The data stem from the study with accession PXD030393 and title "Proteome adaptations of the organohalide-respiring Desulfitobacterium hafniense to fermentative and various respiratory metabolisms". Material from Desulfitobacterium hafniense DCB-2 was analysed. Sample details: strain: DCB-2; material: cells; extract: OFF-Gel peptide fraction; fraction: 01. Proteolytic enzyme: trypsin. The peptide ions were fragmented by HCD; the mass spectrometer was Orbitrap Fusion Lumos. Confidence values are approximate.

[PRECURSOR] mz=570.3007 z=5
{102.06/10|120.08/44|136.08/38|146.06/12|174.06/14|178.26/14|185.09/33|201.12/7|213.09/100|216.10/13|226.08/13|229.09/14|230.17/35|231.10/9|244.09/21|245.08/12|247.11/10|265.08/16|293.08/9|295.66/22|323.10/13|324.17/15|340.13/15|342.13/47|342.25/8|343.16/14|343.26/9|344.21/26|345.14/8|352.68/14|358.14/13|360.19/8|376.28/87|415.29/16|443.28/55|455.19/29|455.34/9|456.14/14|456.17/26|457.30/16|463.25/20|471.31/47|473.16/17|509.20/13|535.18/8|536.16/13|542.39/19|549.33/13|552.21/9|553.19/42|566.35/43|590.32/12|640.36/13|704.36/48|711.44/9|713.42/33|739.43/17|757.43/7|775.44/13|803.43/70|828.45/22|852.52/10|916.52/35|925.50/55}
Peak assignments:
102.06 Imm-E
120.08 Imm-F
136.08 Imm-Y
185.09 int PD-CO
213.09 int PD
216.10 int TN
226.08 int NE-H2O
230.17 cleaved tag
231.10 int TE
244.09 int NE
343.16 int NEV
344.21 b1
345.14 int TNE
376.28 y1
415.29 a2
443.28 b2
463.25 y5^2+
549.33 y2-NH3
566.35 y2
590.32 b3
640.36 b5-CH4SO
704.36 b5
713.42 y3
739.43 b6-CH4SO
775.44 a6
803.43 b6
828.45 y4
852.52 b7-CH4SO
916.52 b7
925.50 y5
Match: (tmt)-NVM(ox)GGVLYTEATNEVVPDFW(kyn)K(tmt)
Assignment confidence: 90%
Mods: a TMT 6/10/11-plex tag on the N-terminus, oxidation on M3, oxidation to kynurenine on W20 and a TMT 6/10/11-plex tag on K21
Formula: C123[13C]8H201N27[15N]2O39S
Error: +3.7 ppm
Share of listed intensity explained: 63%
Cleavages seen: 11 of 20
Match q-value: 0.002
Protein: Electron-transferring-flavoprotein dehydrogenase (Dhaf_2774, B8FX79)
Residues: 42-62
Taxon: Desulfitobacterium hafniense